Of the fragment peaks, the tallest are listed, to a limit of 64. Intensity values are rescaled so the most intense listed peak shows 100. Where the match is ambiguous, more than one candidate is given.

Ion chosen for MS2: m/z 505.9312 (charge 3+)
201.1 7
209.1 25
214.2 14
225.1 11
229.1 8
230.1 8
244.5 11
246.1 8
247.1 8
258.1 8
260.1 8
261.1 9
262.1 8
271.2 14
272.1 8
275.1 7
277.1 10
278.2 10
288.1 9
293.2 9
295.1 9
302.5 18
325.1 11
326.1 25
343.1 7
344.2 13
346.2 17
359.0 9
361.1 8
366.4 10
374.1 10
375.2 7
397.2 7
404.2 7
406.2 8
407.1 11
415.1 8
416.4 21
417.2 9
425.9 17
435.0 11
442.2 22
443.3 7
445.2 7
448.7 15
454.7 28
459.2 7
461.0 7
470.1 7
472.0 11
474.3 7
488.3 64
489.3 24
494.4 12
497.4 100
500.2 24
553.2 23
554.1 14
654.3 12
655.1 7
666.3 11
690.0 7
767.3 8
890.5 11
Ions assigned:
288.1 → y2 +IR
416.4 → y3 +Q
553.2 → y4 +H
666.3 → y5 +L
767.3 → y6 +T
448.7 → y7++ +Q
654.3 → y11++
690.0 → y12++ +A
209.1 → b2 +HA
425.9 → b8++
415.1 → b4-H2O
500.2 → precursor-H2O+++
Interpretation: HASHTSQTLHQIR 0.99
Elemental formula: C63H102N24O20; Calculated mass: 1514.7702 Da; Bonds covered: 8 of 12; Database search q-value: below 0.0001; Source protein: Sporulation protein cse15 (cse15, O31700); Residues: 71-83; Stretches of unproven order: S3-S6, I12-R13

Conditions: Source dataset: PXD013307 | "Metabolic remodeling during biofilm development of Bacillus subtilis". Sample source (organism): Bacillus subtilis subsp. subtilis NCIB 3610 = ATCC 6051 = DSM 10. Recorded for this sample: strain: NCIB 3610; material: pellicle biofilm cells; time: 32 h. The proteins had been digested by trypsin. Tandem mass spectra were obtained by HCD. Fragment masses are of low resolution, good to about 0.5 m/z.